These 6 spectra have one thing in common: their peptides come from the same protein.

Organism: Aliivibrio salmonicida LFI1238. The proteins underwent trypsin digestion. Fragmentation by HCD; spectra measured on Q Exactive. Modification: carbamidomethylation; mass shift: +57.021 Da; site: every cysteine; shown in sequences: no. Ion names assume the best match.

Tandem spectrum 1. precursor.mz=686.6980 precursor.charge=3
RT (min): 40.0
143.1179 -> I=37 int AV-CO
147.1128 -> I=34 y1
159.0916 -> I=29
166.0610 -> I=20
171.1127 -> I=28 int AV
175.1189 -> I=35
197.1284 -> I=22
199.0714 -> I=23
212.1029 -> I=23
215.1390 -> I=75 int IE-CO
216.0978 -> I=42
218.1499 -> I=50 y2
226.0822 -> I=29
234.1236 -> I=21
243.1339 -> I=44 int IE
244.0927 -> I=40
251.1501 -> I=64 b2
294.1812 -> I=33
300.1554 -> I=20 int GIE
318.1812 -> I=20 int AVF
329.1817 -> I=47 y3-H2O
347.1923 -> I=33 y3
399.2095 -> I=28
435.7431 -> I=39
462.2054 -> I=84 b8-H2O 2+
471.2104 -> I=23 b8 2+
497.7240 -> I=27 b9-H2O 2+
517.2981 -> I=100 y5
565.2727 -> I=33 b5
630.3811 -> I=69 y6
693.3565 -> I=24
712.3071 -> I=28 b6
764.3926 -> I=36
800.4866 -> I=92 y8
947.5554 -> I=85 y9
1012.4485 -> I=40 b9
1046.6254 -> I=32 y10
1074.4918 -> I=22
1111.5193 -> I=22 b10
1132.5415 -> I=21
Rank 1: IHNAEM(+15.99)QTAVFGILGIEAK
Assignment confidence: very high, 99%

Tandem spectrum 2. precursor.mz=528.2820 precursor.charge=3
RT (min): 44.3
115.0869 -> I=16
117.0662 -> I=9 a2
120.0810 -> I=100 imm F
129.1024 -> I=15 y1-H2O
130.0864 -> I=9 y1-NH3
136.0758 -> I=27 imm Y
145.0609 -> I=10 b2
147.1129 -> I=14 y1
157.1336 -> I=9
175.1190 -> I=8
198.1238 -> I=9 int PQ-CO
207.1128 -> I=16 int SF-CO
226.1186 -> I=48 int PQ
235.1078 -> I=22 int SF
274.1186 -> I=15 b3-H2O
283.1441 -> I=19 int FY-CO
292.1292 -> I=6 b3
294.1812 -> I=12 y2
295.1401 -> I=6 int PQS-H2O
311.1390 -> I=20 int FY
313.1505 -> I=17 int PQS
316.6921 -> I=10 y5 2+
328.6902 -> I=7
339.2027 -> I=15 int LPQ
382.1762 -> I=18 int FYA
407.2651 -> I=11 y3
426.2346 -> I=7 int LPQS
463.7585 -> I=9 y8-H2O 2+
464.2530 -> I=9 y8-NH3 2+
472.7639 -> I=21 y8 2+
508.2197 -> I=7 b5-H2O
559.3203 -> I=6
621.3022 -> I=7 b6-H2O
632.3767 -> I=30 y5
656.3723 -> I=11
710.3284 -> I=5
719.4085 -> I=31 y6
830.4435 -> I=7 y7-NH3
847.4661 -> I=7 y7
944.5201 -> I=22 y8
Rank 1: GSFYALPQSPQLFK
Assignment confidence: very high, 99%

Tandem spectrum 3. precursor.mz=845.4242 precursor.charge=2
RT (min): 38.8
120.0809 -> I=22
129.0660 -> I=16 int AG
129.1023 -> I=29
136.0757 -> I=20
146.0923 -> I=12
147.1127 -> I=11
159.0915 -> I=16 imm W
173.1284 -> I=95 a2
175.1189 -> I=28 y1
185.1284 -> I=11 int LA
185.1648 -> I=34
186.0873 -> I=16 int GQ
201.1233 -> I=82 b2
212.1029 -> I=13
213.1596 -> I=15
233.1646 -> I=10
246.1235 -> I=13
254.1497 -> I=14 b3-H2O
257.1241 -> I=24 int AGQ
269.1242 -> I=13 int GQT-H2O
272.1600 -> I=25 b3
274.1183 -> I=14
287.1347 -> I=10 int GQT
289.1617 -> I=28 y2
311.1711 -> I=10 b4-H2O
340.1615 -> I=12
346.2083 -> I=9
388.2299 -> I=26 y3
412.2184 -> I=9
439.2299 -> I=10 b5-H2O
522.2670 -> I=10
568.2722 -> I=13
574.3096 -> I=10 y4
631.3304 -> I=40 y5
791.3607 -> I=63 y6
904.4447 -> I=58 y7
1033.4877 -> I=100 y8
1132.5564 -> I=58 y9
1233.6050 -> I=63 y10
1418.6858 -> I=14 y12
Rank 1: SLAGQTVELCGWVNR
Assignment confidence: very high, 99%

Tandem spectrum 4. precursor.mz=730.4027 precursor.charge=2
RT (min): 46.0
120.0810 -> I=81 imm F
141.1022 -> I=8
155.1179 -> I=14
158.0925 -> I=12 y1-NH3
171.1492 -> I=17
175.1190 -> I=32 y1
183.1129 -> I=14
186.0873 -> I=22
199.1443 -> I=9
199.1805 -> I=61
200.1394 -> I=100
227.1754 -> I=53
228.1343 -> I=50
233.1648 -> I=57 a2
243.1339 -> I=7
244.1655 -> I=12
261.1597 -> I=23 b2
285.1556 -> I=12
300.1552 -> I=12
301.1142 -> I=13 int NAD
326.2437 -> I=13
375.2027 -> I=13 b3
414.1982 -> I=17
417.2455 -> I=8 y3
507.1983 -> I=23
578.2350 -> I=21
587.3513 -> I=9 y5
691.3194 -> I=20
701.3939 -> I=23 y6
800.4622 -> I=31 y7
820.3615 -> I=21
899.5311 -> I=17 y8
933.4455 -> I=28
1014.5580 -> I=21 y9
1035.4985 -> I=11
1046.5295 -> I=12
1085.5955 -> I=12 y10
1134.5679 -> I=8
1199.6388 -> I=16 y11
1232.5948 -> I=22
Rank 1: FLNADVVNGILER
Assignment confidence: very high, 99%
Probable second peptide in the scan: NIGEILELAGCDR/2 at m/z 730.36, with 228.13 b2; 285.16 b3; 414.20 b4; 507.20 y4; 578.24 y5; 691.32 y6; 820.36 y7; 933.45 y8; 1046.53 y9; 1232.59 y11

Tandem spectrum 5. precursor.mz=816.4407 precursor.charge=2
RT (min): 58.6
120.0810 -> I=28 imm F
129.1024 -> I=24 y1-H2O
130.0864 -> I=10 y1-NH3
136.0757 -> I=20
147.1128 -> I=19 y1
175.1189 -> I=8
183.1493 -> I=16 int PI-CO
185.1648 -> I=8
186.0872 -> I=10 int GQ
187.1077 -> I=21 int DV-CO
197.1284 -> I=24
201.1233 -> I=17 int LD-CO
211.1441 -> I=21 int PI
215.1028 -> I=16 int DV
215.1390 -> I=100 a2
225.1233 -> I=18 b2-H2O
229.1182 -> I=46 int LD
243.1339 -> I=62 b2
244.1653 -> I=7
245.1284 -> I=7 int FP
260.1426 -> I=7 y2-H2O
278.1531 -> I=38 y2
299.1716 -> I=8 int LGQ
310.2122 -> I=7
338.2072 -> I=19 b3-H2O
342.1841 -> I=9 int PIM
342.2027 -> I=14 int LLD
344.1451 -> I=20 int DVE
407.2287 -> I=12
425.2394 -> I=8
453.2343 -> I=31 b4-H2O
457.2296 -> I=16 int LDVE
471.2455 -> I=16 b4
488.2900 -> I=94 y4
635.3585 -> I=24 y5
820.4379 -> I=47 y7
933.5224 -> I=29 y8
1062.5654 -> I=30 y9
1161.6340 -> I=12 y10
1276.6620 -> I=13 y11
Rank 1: ELLDVELGQFPIMK
Assignment confidence: very high, 99%

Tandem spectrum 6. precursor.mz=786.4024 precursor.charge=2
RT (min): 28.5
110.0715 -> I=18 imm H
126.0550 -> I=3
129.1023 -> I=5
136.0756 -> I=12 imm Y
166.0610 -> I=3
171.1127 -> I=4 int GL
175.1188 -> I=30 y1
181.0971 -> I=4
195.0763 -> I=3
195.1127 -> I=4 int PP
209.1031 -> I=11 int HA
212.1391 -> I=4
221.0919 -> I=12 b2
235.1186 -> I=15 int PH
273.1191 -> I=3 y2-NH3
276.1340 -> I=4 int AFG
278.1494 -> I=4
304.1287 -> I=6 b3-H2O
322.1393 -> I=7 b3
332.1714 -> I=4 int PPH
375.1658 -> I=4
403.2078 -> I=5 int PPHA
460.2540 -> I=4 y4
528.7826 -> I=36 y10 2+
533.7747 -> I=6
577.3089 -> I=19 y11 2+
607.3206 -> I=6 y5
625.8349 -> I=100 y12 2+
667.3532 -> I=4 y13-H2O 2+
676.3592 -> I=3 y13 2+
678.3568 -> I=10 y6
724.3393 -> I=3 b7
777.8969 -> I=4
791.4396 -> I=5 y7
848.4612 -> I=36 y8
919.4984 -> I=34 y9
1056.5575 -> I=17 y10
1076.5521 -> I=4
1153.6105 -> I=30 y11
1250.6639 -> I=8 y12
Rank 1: YGTPPHAGLAFGLDR
Assignment confidence: very high, 99%

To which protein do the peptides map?
Aspartate--tRNA ligase (aspS, B6EGJ1).

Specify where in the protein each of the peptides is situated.
SLAGQTVELCGWVNR (12-26), GSFYALPQSPQLFK (185-198), ELLDVELGQFPIMK (258-271), FLNADVVNGILER (371-383), IHNAEMQTAVFGILGIEAK (490-508), YGTPPHAGLAFGLDR (523-537).

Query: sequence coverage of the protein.
Covered: 90 of 591 residues = 15%.